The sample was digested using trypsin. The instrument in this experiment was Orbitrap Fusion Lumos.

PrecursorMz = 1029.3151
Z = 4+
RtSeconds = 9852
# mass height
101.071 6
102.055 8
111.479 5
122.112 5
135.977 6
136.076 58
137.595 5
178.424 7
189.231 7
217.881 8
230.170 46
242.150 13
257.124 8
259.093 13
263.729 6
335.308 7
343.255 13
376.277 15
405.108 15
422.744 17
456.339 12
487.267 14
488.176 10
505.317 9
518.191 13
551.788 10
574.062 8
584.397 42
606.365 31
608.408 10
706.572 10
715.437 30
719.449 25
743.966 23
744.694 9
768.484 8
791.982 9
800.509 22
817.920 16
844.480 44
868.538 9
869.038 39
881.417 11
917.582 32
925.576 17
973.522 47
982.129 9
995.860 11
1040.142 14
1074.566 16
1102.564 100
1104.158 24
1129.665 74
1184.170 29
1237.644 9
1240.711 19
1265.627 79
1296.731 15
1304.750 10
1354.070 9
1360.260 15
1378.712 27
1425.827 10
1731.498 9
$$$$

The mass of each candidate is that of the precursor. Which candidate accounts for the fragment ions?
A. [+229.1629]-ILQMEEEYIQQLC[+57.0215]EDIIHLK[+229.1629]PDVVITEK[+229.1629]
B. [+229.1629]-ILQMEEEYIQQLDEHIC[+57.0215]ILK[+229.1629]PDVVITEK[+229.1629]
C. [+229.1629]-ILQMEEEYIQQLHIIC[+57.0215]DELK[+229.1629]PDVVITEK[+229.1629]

Option A. Ion matches (b and y): 25 for A, 21 for B and 21 for C.

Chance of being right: 99%
Fragment assignments: 1102.564 -> b7, 1265.627 -> b8, 1129.665 -> y8, 136.076 -> Imm-Y, 973.522 -> b6, 230.170 -> intact tag, 844.480 -> b5, 584.397 -> b3, 869.038 -> y11++, 917.582 -> y6, 606.365 -> y3, 715.437 -> b4, 1184.170 -> y16++, 1378.712 -> b9, 719.449 -> y4, 1104.158 -> y15++, 743.966 -> y9++, 800.509 -> y10++, 1240.711 -> y17++, 925.576 -> y12++, 1074.566 -> a7, 376.277 -> y1, 405.108 -> internal C[+57.0215]ED, 1360.260 -> y19-NH3++, 259.093 -> internal EE, 242.150 -> internal LQ, 343.255 -> b1, 518.191 -> internal QMEE, 456.339 -> b2, 995.860 -> b20+++, 1304.750 -> y18++, 608.408 -> internal HLK[+229.1629], 982.129 -> y13++, 505.317 -> y2, 257.124 -> internal QQ, 102.055 -> Imm-E, 101.071 -> Imm-Q